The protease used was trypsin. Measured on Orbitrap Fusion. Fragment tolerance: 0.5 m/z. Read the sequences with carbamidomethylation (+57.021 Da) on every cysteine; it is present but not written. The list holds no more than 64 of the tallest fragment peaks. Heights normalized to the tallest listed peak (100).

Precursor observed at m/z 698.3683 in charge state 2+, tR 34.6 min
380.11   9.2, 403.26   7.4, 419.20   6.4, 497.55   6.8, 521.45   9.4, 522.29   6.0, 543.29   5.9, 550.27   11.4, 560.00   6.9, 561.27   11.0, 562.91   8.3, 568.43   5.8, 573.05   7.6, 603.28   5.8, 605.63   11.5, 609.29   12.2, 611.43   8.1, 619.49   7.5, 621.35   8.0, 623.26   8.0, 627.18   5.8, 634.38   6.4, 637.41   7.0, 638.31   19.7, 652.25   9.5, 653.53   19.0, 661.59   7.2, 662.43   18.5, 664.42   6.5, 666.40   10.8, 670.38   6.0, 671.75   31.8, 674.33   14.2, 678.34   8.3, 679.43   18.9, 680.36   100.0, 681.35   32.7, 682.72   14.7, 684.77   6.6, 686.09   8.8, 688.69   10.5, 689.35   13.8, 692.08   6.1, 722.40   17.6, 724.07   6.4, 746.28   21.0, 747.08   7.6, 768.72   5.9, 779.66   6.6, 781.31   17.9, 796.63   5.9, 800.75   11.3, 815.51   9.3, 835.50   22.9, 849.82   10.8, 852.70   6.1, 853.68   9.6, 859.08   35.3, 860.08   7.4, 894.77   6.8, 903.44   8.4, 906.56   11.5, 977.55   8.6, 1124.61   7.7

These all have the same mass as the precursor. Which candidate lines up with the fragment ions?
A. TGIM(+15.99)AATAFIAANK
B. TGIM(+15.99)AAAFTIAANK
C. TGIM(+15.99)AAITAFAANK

C: TGIM(+15.99)AAITAFAANK. In terms of matched b and y ions, the counts are 10 for A, 10 for B and 13 for C.

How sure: 0.99
Annotated peaks:
* 403.26 = y4
* 419.20 = b4
* 543.29 = b6-H2O
* 550.27 = y5
* 561.27 = b6
* 562.91 = y11++
* 603.28 = y6-H2O
* 619.49 = y12++
* 621.35 = y6
* 674.33 = b7
* 689.35 = parent-H2O++
* 722.40 = y7
* 835.50 = y8
* 906.56 = y9
* 977.55 = y10
* 1124.61 = y11